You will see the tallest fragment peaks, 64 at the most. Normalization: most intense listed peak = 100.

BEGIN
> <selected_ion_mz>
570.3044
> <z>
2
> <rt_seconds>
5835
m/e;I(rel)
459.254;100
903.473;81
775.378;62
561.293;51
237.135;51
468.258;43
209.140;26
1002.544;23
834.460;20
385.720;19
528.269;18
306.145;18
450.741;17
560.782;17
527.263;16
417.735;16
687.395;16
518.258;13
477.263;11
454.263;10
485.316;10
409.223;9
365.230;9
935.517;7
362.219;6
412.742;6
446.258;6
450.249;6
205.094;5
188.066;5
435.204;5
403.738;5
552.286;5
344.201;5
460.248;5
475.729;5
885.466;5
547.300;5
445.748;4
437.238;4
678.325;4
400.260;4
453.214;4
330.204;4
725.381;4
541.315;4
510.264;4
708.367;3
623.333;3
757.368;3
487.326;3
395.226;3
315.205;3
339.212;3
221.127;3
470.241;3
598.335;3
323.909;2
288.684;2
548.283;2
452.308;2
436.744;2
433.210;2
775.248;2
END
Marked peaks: a2 at 209.140 | b2 at 237.135 | y2 at 306.145 | b6^2 at 344.201 | b3 at 365.230 | b7-17^2 at 409.223 | b7^2 at 417.735 | y3-18 at 435.204 | y3 at 453.214 | b8-18^2 at 459.254 | b8^2 at 468.258 | internal PPQF at 470.241 | parent-18^2 at 561.293 | y5 at 678.325 | b6 at 687.395 | y6-18 at 757.368 | y6 at 775.378 | b7 at 834.460 | y7-18 at 885.466 | y7 at 903.473 | b8 at 935.517 | y8 at 1002.544
Best candidate: HVKPPQFTW
P(correct): 99%
Next best: none close
Monoisotopic mass: 1138.5924 Da | Explained intensity: 69% | Backbone bonds with an ion: 7 of 8 | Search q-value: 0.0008 | From protein: Non-secretory ribonuclease (RNASE2, P10153) | Taxon: Homo sapiens | Residues whose order the peaks leave open: P5-Q6

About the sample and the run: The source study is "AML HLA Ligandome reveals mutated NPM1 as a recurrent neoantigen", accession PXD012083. The origin of the sample is Homo sapiens. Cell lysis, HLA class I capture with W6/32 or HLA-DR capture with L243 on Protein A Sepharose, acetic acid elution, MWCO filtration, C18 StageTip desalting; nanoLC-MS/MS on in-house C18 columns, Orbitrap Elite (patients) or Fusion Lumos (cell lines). Sample conditions: material: peripheral blood mononuclear cells; clinical group: acute myeloid leukemia; extract: HLA-bound peptides (immunoprecipitation). These peptides were analyzed without prior protease digestion. Fragmentation | CID.